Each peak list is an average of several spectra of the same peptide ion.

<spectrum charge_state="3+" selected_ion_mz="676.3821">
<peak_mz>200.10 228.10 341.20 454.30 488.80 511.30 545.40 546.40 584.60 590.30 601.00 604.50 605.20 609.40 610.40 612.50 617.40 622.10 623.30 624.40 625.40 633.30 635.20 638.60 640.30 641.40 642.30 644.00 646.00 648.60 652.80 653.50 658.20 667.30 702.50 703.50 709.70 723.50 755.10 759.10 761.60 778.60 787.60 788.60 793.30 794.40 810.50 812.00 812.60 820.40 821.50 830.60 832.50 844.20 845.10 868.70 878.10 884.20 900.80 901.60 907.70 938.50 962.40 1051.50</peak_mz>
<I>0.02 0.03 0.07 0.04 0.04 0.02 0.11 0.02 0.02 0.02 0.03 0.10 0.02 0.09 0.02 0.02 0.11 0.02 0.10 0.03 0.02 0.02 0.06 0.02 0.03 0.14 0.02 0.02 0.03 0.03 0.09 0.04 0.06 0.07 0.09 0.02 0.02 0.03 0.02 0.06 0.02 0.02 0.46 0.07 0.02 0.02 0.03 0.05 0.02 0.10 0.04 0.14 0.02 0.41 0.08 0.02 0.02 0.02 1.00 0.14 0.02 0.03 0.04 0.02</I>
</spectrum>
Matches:
* NIILGIVSQLRPNM(ox)DLSK (very high, 99%)
Molecular formula: C88H155N25O27S
Calculated mass: 2026.1245 Da
Bonds covered: 9 of 17
Species: Schizosaccharomyces pombe
Fragment ions:
mz,ion
820.40,y7
488.80,y8++
545.40,y9++
702.50,y12++
759.10,y13++
787.60,y14++
844.20,y15++
900.80,y16++
228.10,b2
341.20,b3
454.30,b4
810.50,b8
938.50,b9
604.50,b11++
200.10,a2
609.40,y5 or y10++
652.80,y11++ or b12++
821.50,y7 iso1

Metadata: Sample: Schizosaccharomyces pombe. The method of fragmentation was CID. Fragment m/z values are accurate only to about 0.5.